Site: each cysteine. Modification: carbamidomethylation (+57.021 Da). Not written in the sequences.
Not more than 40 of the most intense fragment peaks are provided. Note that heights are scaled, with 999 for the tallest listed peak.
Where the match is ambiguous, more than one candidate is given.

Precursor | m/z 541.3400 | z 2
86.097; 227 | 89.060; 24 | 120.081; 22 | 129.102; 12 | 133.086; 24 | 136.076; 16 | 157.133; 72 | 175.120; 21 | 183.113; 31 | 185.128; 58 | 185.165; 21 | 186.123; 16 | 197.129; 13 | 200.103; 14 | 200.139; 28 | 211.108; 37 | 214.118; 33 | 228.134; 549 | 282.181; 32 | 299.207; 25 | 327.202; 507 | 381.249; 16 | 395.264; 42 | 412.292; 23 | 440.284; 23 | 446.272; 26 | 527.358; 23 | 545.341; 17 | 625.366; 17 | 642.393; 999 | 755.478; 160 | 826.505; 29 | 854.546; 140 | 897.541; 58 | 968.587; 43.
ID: INVIPVLASR (95%)
Modified residues: none
Elemental formula: C49H88N14O13
Monoisotopic mass: 1080.6655 Da
Bonds covered: 7 of 9
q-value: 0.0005
Observed mass: 1080.665 Da
Assigned peaks: {"642.393": "y6", "228.134": "b2", "327.202": "b3", "86.097": "L/I immonium", "755.478": "y7", "854.546": "y8", "157.133": "internal LA-CO", "185.128": "internal LA", "968.587": "y9", "211.108": "b2-NH3", "214.118": "internal NV", "200.139": "a2", "446.272": "y4", "299.207": "a3", "412.292": "a4", "440.284": "b4", "175.120": "y1", "545.341": "y5", "625.366": "y6-NH3", "381.249": "internal PVLA", "186.123": "internal NV-CO", "197.129": "internal PV"}

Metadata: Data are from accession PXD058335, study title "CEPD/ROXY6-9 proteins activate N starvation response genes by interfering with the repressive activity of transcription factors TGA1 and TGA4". The sample analysed here came from Arabidopsis thaliana. Recorded for this sample: strain: Col-0; material: root; treatment: biotin 150 µM, 1 h; extract: streptavidin pull-down of biotinylated proteins. The peptides result from digestion with trypsin. Spectrometer: Q Exactive HF. These are deconvoluted peaks, so an ion of higher charge, the precursor included, can appear at its 1+ m/z.